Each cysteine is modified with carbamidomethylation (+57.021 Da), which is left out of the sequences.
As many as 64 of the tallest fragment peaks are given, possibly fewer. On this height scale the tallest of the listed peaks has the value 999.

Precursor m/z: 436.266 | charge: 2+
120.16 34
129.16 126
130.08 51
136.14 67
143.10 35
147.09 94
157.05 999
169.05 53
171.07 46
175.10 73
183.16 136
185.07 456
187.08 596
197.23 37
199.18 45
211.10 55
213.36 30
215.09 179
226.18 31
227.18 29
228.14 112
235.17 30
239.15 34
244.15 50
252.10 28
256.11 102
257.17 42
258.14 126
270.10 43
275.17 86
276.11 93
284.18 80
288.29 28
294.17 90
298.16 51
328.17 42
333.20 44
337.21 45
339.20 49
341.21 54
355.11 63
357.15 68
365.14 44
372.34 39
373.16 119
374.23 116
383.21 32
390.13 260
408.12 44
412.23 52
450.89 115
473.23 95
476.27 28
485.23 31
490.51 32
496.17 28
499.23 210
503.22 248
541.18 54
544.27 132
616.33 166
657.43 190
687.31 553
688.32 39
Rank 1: ALALLNEK
Confidence: confident, 99%
Close rivals: none in contention
Chemical formula: C39H70N10O12 | Monoisotopic mass: 870.5175 Da | Explained intensity: 48% | Observed mass: 870.517 Da | Order not fixed by the main ion series: A1-L2
Peak labels:
157.05 a2
687.31 y6
185.07 b2
390.13 y3
503.22 y4
616.33 y5
258.14 y2-H2O
373.16 y3-NH3
228.14 a3
256.11 b3
147.09 y1
276.11 y2
341.21 a4
688.32 y6 iso1
485.23 y4-H2O

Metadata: Origin (species): Salmonella phage SPN3US. Protease for the digest: trypsin. For these measurements the instrument was Orbitrap Fusion Lumos. MS2 resolution: low (0.5 m/z tolerance).